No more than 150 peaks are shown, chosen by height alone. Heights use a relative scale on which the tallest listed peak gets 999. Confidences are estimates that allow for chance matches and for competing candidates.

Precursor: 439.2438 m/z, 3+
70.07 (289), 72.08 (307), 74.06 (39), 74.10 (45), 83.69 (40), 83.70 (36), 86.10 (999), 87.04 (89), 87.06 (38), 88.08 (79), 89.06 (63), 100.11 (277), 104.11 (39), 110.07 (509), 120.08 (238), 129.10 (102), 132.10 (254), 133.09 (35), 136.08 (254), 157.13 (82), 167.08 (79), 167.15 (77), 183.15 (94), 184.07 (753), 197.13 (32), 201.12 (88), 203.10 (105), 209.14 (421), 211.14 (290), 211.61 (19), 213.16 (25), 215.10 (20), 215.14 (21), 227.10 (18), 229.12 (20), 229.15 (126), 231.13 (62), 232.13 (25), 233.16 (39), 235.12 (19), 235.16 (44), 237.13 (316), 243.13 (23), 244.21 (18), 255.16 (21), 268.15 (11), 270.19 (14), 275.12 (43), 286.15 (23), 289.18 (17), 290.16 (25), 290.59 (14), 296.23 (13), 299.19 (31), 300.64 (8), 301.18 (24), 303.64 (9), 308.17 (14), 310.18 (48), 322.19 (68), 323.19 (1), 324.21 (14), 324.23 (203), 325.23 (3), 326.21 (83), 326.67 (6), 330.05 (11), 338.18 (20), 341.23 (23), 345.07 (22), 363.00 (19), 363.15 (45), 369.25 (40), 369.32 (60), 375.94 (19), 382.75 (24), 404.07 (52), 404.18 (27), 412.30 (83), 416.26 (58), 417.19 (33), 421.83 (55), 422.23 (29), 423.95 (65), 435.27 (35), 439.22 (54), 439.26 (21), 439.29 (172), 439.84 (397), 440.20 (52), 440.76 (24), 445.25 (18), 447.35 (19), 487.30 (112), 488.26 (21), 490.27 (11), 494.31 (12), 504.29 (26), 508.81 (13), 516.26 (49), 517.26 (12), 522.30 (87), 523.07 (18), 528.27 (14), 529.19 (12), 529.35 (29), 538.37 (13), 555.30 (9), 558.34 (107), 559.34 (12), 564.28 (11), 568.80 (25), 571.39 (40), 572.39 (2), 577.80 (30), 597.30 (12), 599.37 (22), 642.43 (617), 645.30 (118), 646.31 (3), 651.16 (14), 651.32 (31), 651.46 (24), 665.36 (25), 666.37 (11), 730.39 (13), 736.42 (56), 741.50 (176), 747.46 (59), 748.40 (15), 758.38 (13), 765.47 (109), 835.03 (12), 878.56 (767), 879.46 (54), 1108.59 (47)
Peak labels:
- 132.10: y1 +L
- 416.26: y3 +QR
- 487.30: y4 +A
- 558.34: y5 +A
- 286.15: b2 +RE
- 417.19: b3 +M
- 516.26: b4 +V
- 645.30: b5 +E
- 758.38: b6 +L
- 270.19: y2-H2O
- 488.26: a4
- 730.39: a6
- 72.08: imm. V
- 86.10: imm. L/I
- 517.26: b4+i
- 559.34: y5+i
- 646.31: b5+i
Interpretation: REMVELAAQRL
P(correct): 0.98
Runners-up: none found
Mods: none
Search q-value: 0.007
Protein's organism: Homo sapiens
Precursor neutral mass: 1314.710 Da

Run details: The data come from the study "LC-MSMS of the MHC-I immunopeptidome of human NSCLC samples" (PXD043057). Organism(s): Homo sapiens. Frozen tumor tissue homogenized in CHAPS lysis buffer; MHC I complexes immunoprecipitated with W6/32 antibody beads, acid-eluted, peptides desalted on C18 stage tips; label-free nanoLC-MS/MS (C18, positive mode) on Q Exactive HF or Orbitrap Exploris 480. Sample conditions: material: lung tumor tissue; clinical group: non-small cell lung carcinoma; extract: MHC class I immunoprecipitation (W6/32), eluted peptides. There was no protease digestion in this experiment.